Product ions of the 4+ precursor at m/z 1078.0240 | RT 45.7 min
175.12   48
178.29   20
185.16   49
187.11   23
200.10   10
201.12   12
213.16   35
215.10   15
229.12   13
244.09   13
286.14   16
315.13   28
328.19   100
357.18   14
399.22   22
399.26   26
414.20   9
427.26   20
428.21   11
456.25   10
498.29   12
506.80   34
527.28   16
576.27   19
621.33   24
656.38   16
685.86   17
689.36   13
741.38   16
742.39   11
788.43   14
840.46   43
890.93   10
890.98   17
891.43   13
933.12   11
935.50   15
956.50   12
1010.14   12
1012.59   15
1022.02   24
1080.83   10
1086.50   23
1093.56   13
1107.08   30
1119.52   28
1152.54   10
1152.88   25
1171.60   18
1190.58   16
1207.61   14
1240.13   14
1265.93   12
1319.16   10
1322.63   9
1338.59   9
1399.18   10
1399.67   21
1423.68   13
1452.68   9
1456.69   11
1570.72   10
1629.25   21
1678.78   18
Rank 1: LVDVAQDLVVTEDDC(+57.02)GTHEGIMMTPVIEGGDVKEPLRDR
Posterior probability: 0.99
Not ruled out: n/a
Mods: carbamidomethylation on C15
Molecular formula: C181H298N50O65S3
Monoisotopic mass: 4308.0712 Da
Precursor error: -1.0 ppm
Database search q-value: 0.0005
Protein: DNA-directed RNA polymerase subunit beta' (rpoC, P0A8T8)
Protein positions: 800-838
Residues whose order the peaks leave open: L1-V2, Q6-D7, T11-D13, G16-T17, G20-I21, P25-V26, G29-D31, V32-E34, P35-D38
Annotated peaks:
| m/z | ion |
|---|---|
| 175.12 | y1 |
| 656.38 | y5 |
| 1012.59 | y8 |
| 506.80 | y8²⁺ |
| 621.33 | y11²⁺ |
| 685.86 | y12²⁺ |
| 742.39 | y13²⁺ |
| 840.46 | y15²⁺ |
| 890.98 | y16²⁺ |
| 956.50 | y17²⁺ |
| 1022.02 | y18²⁺ |
| 1107.08 | y20²⁺ |
| 1171.60 | y21²⁺ |
| 1240.13 | y22²⁺ |
| 1319.16 | y24²⁺ |
| 1399.18 | y25²⁺ |
| 933.12 | y25³⁺ |
| 1456.69 | y26²⁺ |
| 1629.25 | y29²⁺ |
| 1086.50 | y29³⁺ |
| 1678.78 | y30²⁺ |
| 1119.52 | y30³⁺ |
| 1152.54 | y31³⁺ |
| 213.16 | b2 |
| 328.19 | b3 |
| 427.26 | b4 |
| 498.29 | b5 |
| 741.38 | b7 |
| 185.16 | a2 |
| 399.26 | a4 |
| 187.11 | int. VD-CO |
| 200.10 | int. AQ |
| 201.12 | int. VT |
| 215.10 | int. VD |
| 244.09 | int. QD |
| 286.14 | int. DVA |
| 315.13 | int. AQD |
| 357.18 | int. QDL |
| 399.22 | int. VIEG |
| 414.20 | int. DVAQ |
| 428.21 | int. AQDL |
| 456.25 | int. QDLV |
| 1152.88 | y31³⁺ isotope |
| 1399.67 | y25²⁺ isotope |
Probable co-eluting peptide: DIKEQEVYM(+15.99)GEIPLM(+15.99)TDNGTFVINGTER/3 at m/z 1077.85, with b2 229.12, y5 576.27, y6 689.36, y7 788.43, y8 935.50, y10 1093.56, y11 1207.61, y12 1322.63, b11 1338.59, y13 1423.68, y14 1570.72

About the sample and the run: The sample was obtained from Escherichia coli. The sample: run type: fraction series; strain: K12; material: affinity pull-down eluate from cell lysate; genotype: SPA-tagged yacL; treatment: anti-FLAG pull-down, bait YacL; extract: sulfo-SDA crosslinked tryptic peptides, peptide size exclusion fraction; fraction: SEC fraction 06. Protease for the digest: trypsin. Acquired on Orbitrap Fusion Lumos.